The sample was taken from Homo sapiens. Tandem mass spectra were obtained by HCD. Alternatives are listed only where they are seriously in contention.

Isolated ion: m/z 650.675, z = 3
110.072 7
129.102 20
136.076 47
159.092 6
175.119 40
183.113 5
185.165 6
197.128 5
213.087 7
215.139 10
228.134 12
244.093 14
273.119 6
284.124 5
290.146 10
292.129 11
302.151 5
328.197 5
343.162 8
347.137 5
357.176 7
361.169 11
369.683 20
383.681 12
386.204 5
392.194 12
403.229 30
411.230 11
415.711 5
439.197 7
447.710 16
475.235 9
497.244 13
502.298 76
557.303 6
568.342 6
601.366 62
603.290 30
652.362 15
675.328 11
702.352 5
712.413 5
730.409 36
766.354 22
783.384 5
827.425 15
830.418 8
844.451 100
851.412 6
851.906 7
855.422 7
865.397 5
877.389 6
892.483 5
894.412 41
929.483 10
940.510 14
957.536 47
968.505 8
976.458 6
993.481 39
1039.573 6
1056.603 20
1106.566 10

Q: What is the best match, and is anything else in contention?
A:
1) KQAM(ox)QYQVLNEVVIDR - secure, 99%

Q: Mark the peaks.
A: {"136.076": "immonium Y", "175.119": "y1", "228.134": "internal QV", "244.093": "internal NE", "273.119": "y2-NH3", "290.146": "y2", "292.129": "internal QY", "302.151": "b5++", "328.197": "b3", "343.162": "internal NEV", "347.137": "internal QAM(ox)", "357.176": "internal LNE", "383.681": "b6++", "386.204": "y3-NH3", "403.229": "y3", "439.197": "b7-NH3++", "447.710": "b7++", "475.235": "b4", "497.244": "b8++", "502.298": "y4", "601.366": "y5", "603.290": "b5", "675.328": "b11++", "702.352": "b6-CH4SO", "730.409": "y6", "766.354": "b6", "827.425": "y7-NH3", "830.418": "b7-CH4SO", "844.451": "y7", "877.389": "b7-NH3", "894.412": "b7", "929.483": "b8-CH4SO", "940.510": "y8-NH3", "957.536": "y8", "976.458": "b8-NH3", "993.481": "b8", "1039.573": "y9-NH3", "1056.603": "y9", "1106.566": "b9"}

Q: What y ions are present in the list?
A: y1, y2, y3, y4, y5, y6, y7, y8 and y9.

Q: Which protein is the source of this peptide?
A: NAD kinase (NADK, O95544), residues 275 to 290.

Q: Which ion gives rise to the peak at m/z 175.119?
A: You are looking at y1 at m/z 175.119, which corresponds to the last residue (R), charge 1+.

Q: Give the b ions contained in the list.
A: b3, b4, b5, b6, b7, b8, b9 and b11.